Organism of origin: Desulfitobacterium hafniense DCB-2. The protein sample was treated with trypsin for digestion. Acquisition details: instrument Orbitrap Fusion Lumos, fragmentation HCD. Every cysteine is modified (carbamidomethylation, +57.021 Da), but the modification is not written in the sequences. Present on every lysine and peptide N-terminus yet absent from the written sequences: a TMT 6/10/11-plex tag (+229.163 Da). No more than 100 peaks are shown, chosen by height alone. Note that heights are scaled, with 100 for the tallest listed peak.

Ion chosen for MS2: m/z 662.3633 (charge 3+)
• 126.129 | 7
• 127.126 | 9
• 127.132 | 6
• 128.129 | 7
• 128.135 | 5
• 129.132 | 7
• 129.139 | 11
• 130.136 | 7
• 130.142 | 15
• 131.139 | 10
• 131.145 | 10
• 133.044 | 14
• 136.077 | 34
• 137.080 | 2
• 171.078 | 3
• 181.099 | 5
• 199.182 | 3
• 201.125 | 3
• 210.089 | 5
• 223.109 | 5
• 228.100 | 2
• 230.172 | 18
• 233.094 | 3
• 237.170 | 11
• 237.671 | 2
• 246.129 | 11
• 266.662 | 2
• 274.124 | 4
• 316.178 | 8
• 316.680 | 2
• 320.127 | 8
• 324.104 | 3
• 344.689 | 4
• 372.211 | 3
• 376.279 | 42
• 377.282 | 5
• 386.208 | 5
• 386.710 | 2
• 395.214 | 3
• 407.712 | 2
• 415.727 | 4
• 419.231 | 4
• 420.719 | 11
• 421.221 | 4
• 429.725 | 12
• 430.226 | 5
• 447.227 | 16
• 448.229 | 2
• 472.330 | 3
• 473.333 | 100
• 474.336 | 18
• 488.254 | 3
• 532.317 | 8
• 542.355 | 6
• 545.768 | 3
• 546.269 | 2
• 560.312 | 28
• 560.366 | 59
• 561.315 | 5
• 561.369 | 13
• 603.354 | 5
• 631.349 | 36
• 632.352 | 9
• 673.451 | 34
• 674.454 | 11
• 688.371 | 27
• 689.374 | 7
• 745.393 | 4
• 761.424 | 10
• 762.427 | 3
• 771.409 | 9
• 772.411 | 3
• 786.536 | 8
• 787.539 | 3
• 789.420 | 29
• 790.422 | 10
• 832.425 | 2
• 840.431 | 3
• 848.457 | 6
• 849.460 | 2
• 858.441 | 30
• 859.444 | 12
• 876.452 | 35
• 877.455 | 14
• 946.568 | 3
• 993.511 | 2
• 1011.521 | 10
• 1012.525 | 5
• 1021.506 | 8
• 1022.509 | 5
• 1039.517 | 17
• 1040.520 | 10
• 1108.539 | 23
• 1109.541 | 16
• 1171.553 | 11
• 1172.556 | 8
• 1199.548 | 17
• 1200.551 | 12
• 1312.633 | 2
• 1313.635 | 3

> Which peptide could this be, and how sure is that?
GCLAGTSYCIISPK - confident

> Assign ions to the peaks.
ion	m/z
y1	376.279
y2	473.333
y2++	237.170
y3	560.366
y4	673.451
y5	786.536
y6	946.568
b2	447.227
b3	560.312
b4	631.349
b5	688.371
b6	789.420
b7	876.452
b8	1039.517
b9	1199.548
b10	1312.633
y3-H2O	542.355
y12-NH3++	761.424
b6-H2O	771.409
b7-H2O	858.441
b8-H2O	1021.506
a2	419.231
a3	532.317
a4	603.354
a7	848.457
a8	1011.521
a9	1171.553
internal-IS	201.125
internal-CL-CO	246.129
internal-CL	274.124
internal-YC	324.104
immonium C(cam)	133.044
immonium Y	136.077
cleaved tag	230.172
reporter	126.129
reporter	127.126
reporter	127.132
reporter	128.129
reporter	128.135
reporter	129.132
reporter	129.139
reporter	130.136
reporter	130.142
reporter	131.139
reporter	131.145
immonium Y 13C	137.080
y2++ 13C	237.671
y1 13C	377.282
b2 13C	448.229
y2 13C	474.336
b3 13C	561.315
y3 13C	561.369
b4 13C	632.352
y4 13C	674.454
b5 13C	689.374
b6-H2O 13C	772.411
y5 13C	787.539
b6 13C	790.422
a7 13C	849.460
b7-H2O 13C	859.444
b7 13C	877.455
a8 13C	1012.525
b8-H2O 13C	1022.509
b8 13C	1040.520
a9 13C	1172.556
b9 13C	1200.551
b10 13C	1313.635

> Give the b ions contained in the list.
b2, b3, b4, b5, b6, b7, b8, b9 and b10.